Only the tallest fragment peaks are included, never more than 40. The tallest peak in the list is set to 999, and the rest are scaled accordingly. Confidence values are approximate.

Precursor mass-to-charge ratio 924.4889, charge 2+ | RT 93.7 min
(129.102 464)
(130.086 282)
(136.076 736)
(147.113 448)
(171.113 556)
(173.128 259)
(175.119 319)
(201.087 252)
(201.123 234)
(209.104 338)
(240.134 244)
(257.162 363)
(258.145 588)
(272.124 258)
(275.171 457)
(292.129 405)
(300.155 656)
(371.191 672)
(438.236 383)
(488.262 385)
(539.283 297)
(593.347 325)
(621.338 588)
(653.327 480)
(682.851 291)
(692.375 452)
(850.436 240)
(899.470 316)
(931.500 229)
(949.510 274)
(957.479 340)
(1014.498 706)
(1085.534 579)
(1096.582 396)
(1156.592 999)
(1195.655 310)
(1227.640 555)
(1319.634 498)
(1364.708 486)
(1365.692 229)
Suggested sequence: VAEALHAGTVFVNTYQK
Certainty: near certain, 99%
Modified residues: none
Chemical formula: C84H130N22O25
Calculated monoisotopic mass: 1846.9577 Da
Precursor error: +3.0 ppm
Share of listed intensity explained: 79%
Protein: 10-formyltetrahydrofolate dehydrogenase (alh-3, G5ECV9)
Organism: Caenorhabditis elegans
Order not shown by the fragments: V1-A2, G8-T9
Labelled peaks: 129.102 (y1-H2O); 130.086 (y1-NH3); 136.076 (imm Y); 147.113 (y1); 171.113 (b2); 173.128 (internal-TV-CO); 201.087 (internal-AE); 201.123 (internal-TV); 209.104 (internal-HA); 257.162 (y2-H2O); 258.145 (y2-NH3); 272.124 (internal-AEA); 275.171 (y2); 292.129 (internal-YQ); 300.155 (b3); 371.191 (b4); 438.236 (y3); 539.283 (y4); 621.338 (b6); 653.327 (y5); 682.851 (y12²⁺); 692.375 (b7); 850.436 (b9); 899.470 (y7); 931.500 (b10-H2O); 949.510 (b10); 1096.582 (b11); 1156.592 (y10); 1195.655 (b12); 1227.640 (y11); 1364.708 (y12)

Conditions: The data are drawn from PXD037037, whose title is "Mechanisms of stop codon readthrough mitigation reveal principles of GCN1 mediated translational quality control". The study's record names Caenorhabditis elegans and Homo sapiens. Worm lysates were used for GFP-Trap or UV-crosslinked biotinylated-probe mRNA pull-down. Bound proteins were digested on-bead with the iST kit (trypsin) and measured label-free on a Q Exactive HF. The peptides come from proteins digested with trypsin. For these measurements the instrument was Q Exactive HF and fragmentation was done by HCD.